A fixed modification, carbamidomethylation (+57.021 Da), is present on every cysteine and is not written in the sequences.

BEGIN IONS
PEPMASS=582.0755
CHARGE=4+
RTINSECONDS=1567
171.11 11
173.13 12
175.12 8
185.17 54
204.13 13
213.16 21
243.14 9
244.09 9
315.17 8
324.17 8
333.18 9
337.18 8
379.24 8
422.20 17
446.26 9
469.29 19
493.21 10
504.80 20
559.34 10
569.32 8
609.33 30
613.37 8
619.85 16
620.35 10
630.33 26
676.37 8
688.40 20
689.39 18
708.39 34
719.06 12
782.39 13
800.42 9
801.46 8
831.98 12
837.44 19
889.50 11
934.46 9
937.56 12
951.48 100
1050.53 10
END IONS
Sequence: VAPEEHPTLLTEAPLNPK[+28.0313]ANR - unlikely, 35%
Peaks accounted for: 171.11 b2, 175.12 y1, 422.20 b8-H2O++, 469.29 y8++, 493.21 internal-PEEH, 504.80 y9++, 569.32 y10++, 613.37 y5, 619.85 y11++, 719.06 y19+++, 831.98 y15++, 937.56 y8

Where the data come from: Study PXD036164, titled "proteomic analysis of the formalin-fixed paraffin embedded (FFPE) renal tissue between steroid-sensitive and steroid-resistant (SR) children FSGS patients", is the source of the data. The origin of the sample is Homo sapiens. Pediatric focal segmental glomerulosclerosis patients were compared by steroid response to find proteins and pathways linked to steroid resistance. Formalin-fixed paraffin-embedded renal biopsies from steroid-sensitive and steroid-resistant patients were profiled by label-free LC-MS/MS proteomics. The sample: material: kidney biopsy, formalin-fixed paraffin-embedded; clinical group: focal segmental glomerulosclerosis (children). The enzyme used for digestion was trypsin. Spectra were recorded on Q Exactive HF using HCD fragmentation.